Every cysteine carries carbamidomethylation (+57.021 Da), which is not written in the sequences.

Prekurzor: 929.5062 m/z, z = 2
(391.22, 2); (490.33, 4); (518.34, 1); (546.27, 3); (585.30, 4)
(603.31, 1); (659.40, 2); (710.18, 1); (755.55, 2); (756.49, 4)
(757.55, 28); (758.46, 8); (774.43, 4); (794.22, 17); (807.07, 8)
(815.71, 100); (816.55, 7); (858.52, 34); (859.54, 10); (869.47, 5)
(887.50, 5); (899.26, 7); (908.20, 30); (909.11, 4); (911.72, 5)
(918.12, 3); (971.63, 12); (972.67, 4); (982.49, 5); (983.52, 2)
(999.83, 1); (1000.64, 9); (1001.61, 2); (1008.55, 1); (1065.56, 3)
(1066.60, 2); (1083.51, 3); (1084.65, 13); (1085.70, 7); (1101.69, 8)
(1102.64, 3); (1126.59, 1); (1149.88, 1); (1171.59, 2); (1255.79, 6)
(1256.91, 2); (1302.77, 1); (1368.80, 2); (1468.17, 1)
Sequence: EVPNYK(+43.01)LITPAVVSER
Confidence in the match: 90%
PTMs: carbamylation on K6
Calculated monoisotopic mass: 1856.9996 Da
Mass error: -0.9 ppm
Explained intensity: 69%
Bonds covered: 8 of 15
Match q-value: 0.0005
Source protein: Small ribosomal subunit protein eS25 (RPS25, P62851)
Protein positions: 61-76
Species: Homo sapiens
Fragment assignments: 391.22 -> y3, 490.33 -> y4, 757.55 -> y7, 858.52 -> y8, 971.63 -> y9, 1084.65 -> y10, 1255.79 -> y11, 815.71 -> y14++, 603.31 -> b5, 774.43 -> b6, 887.50 -> b7, 1000.64 -> b8, 1101.69 -> b9, 1368.80 -> b12, 585.30 -> b5-H2O, 756.49 -> b6-H2O, 869.47 -> b7-H2O, 982.49 -> b8-H2O, 1083.51 -> b9-H2O, 758.46 -> y7 isotope, 1001.61 -> b8 isotope, 1085.70 -> y10 isotope, 1102.64 -> b9 isotope, 1256.91 -> y11 isotope

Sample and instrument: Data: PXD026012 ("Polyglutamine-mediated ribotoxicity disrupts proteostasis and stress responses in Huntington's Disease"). Organisms in this study: Homo sapiens and Mus musculus. Proteolytic enzyme: trypsin. The fragment scans are low resolution (about ±0.5 m/z).